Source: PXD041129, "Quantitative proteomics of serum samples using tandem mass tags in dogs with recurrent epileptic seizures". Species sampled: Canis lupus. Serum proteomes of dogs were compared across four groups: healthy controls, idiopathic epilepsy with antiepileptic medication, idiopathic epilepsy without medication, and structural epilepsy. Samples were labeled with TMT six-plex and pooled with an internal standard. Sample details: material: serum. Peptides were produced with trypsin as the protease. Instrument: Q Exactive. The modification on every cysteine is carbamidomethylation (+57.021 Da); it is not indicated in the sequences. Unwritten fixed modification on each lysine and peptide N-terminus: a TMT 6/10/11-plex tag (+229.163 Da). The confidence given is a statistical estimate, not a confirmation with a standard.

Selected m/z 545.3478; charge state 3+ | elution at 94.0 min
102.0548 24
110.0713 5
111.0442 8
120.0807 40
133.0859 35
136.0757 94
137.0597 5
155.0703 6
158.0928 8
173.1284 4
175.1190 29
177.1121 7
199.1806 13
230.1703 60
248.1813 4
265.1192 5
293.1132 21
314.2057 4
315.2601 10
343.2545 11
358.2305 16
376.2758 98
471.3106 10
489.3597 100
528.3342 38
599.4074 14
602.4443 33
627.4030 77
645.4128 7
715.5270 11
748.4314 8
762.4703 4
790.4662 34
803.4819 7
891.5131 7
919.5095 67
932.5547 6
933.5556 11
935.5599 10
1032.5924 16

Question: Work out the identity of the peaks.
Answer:
102.0548  E immonium
136.0757  Y immonium
230.1703  tag ion
265.1192  internal YE-CO
293.1132  internal YE
358.2305  b1
376.2758  y1
471.3106  b2
489.3597  y2
528.3342  b3
599.4074  a4
602.4443  y3
627.4030  b4
715.5270  y4
762.4703  a5
790.4662  b5
891.5131  a6
919.5095  b6
1032.5924  b7

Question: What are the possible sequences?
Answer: QLGVYELLLK
ID confidence: firm, 99%

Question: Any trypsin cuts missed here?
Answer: Zero.